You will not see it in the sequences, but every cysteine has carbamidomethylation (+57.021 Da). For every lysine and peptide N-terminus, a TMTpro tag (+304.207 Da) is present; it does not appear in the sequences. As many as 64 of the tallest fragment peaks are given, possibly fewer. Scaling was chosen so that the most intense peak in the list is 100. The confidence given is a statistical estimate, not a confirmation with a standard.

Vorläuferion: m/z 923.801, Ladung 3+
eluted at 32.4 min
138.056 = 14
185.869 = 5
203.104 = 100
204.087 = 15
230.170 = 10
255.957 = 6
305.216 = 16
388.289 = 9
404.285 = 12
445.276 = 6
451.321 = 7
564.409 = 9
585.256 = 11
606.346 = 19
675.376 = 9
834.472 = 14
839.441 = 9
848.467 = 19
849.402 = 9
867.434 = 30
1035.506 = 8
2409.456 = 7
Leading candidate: VSDCTPAVEKPVSDADASEPS
Est. probability: 90%
Monoisotopic mass: 2768.3672 Da | Share of listed intensity explained: 65% | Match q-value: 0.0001 | From protein: Golgi reassembly-stacking protein 2 (Gorasp2, Q99JX3) | Position in protein: 431-451 | Protein's organism: Mus musculus
Peak labels:
203.104 → y2
305.216 → cleaved tag
404.285 → b1
585.256 → int. PVSDAD
606.346 → b3
848.467 → b10++
849.402 → b5-H2O
867.434 → b5
1035.506 → b7

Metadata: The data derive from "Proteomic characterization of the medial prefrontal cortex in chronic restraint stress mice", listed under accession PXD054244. Species of origin: Mus musculus. Sample details: material: medial prefrontal cortex. Protease: trypsin. Acquisition was done on Orbitrap Fusion Lumos.